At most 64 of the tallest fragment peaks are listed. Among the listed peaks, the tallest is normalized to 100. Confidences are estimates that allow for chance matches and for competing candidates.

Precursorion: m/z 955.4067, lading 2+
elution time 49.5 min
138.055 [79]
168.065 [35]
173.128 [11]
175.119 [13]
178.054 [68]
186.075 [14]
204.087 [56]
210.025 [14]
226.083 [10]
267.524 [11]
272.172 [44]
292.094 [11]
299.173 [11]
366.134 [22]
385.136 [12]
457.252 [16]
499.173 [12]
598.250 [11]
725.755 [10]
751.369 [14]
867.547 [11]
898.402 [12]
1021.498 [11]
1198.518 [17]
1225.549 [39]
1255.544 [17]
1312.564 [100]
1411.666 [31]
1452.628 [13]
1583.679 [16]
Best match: NPDGDVGGPW(kyn)C(cam)YTTNPR, very likely
Mods: oxidation to kynurenine on W10 and carbamidomethylation on C11
Formula: C80H116N24O29S
Theoretical neutral mass: 1908.8061 Da
Precursor error: -3.8 ppm
Explained intensity: 43%
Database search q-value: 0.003
Source protein: Plasminogen (PLG, P00747)
Measured neutral mass: 1908.799 Da
Order taken from the database: P2-D3, G4-D5, P9-C11, Y12-N15
Explained peaks:
138.055 [79] <?>
168.065 [35] <?>
173.128 [11] <?>
175.119 [13] <y1>
178.054 [68] <?>
186.075 [14] <?>
204.087 [56] <?>
210.025 [14] <?>
226.083 [10] <?>
267.524 [11] <?>
272.172 [44] <y2>
292.094 [11] <?>
299.173 [11] <?>
366.134 [22] <b4-H2O>
385.136 [12] <int. PDGD>
457.252 [16] <?>
499.173 [12] <b5>
598.250 [11] <b6>
725.755 [10] <?>
751.369 [14] <y6>
867.547 [11] <?>
898.402 [12] <y16^2>
1021.498 [11] <?>
1198.518 [17] <y9>
1225.549 [39] <?>
1255.544 [17] <y10>
1312.564 [100] <y11>
1411.666 [31] <y12>
1452.628 [13] <?>
1583.679 [16] <y14>

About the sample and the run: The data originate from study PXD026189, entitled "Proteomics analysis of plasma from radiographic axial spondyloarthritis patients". The specimen is from Homo sapiens. Sample conditions: material: depleted plasma; time: baseline; treatment: none (pre-treatment); clinical group: axial spondyloarthritis, responder. The proteins had been digested by trypsin. The instrument was Q Exactive HF.